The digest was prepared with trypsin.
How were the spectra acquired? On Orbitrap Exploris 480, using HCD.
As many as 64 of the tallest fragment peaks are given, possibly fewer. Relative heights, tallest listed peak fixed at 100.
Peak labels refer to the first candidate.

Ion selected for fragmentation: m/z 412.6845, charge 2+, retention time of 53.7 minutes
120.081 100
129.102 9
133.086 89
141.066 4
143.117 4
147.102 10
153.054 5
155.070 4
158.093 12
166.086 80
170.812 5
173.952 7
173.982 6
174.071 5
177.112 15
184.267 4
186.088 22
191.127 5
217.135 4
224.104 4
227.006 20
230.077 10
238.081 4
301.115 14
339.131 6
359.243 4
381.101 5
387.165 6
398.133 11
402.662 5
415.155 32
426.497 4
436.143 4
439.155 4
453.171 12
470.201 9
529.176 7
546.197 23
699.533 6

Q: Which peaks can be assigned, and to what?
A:
mz,ion
166.086,y1 +F
186.088,b2 +NA
301.115,b3 +D
415.155,b4 +N
546.197,b5 +M
398.133,b4-NH3
529.176,b5-NH3
158.093,a2
387.165,a4
230.077,int. DN
120.081,F immonium

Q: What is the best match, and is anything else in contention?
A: NADNMLF
Confidence: 95%

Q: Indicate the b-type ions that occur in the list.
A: b2, b3, b4 and b5.

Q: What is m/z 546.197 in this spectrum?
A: You are looking at b5 at m/z 546.197, which corresponds to the first 5 residues (NADNM), charge 1+.

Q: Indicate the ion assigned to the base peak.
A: That peak, m/z 120.081, is F immonium: the immonium ion of phenylalanine.

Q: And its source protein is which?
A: Histone acetyltransferase KAT6A (KAT6A, Q92794), residues 274 to 280 (shared; other genes: 1).